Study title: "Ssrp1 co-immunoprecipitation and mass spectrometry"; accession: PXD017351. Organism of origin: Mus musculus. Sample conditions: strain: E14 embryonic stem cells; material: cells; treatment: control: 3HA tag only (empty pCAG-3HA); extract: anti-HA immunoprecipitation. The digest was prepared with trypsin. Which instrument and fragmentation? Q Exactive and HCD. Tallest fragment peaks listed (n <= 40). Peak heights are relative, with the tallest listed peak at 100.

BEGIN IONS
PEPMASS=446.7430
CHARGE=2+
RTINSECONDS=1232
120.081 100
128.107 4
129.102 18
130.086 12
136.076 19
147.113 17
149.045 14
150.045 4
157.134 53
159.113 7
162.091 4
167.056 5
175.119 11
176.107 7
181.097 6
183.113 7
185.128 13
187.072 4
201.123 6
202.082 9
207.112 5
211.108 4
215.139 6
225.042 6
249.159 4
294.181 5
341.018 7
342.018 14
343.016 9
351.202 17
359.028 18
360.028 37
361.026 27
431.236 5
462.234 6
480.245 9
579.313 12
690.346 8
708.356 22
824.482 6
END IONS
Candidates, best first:
  ALEVEGFK [0.99]
Modifications: none
Theoretical neutral mass: 891.4702 Da
Explained intensity: 54%
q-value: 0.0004
Protein match: Coiled-coil domain-containing protein 77 (Ccdc77, Q9CZH8)
Position in protein: 414-421
Measured neutral mass: 891.471 Da
What each peak is: 147.113 = y1, 294.181 = y2, 351.202 = y3, 480.245 = y4, 579.313 = y5, 708.356 = y6, 185.128 = b2, 129.102 = y1-H2O, 130.086 = y1-NH3, 462.234 = y4-H2O, 690.346 = y6-H2O, 157.134 = a2, 187.072 = EG internal, 120.081 = imm F